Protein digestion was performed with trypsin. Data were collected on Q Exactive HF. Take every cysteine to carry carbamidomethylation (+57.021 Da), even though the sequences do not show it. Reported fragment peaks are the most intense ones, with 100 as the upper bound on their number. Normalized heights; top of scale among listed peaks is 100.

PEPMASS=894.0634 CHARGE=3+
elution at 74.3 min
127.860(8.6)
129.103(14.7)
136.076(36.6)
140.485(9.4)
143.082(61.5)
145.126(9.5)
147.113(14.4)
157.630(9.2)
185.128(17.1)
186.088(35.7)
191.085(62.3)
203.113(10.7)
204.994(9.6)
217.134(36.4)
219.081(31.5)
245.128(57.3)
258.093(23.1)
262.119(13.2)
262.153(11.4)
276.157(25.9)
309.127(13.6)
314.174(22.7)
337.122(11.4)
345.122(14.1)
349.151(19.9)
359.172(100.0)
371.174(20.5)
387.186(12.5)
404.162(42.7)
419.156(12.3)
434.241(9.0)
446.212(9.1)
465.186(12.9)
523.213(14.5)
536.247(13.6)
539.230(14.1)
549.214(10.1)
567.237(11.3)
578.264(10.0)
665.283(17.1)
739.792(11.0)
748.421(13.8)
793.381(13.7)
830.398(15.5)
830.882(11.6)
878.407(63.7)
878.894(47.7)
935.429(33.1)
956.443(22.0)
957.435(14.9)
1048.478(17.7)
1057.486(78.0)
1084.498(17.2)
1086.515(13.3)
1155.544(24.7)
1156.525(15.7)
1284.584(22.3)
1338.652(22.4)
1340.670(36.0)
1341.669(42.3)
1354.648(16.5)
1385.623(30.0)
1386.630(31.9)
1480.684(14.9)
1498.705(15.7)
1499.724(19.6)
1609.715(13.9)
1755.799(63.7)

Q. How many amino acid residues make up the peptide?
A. 22 residues.

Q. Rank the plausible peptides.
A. SMQGYPFNPCLTEAQYKEMEEK
Probability correct: 99%
Close rivals: none close

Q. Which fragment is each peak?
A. 129.103 (y1-H2O) | 136.076 (imm Y) | 147.113 (y1) | 186.088 (internal-QG) | 191.085 (a2) | 217.134 (internal-PF-CO) | 219.081 (b2) | 245.128 (internal-PF) | 258.093 (internal-PC) | 262.119 (internal-FN) | 276.157 (y2) | 349.151 (internal-QGY) | 359.172 (internal-PFN) | 371.174 (internal-PCL) | 387.186 (y3-H2O) | 404.162 (b4) | 536.247 (y4) | 549.214 (b5-H2O) | 578.264 (y9²⁺) | 665.283 (y5) | 793.381 (y6) | 878.407 (y14²⁺) | 935.429 (y15²⁺) | 956.443 (y7) | 1048.478 (y17-H2O²⁺) | 1057.486 (y17²⁺) | 1084.498 (y8) | 1155.544 (y9) | 1284.584 (y10) | 1385.623 (y11) | 1386.630 (y11 13C) | 1480.684 (y12-H2O) | 1498.705 (y12) | 1755.799 (y14)

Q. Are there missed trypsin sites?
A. The missed-cleavage count is 1, with no cut after K17.

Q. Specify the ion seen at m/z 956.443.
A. m/z 956.443 corresponds to y7, i.e. the last 7 residues (YKEMEEK), charge 1+.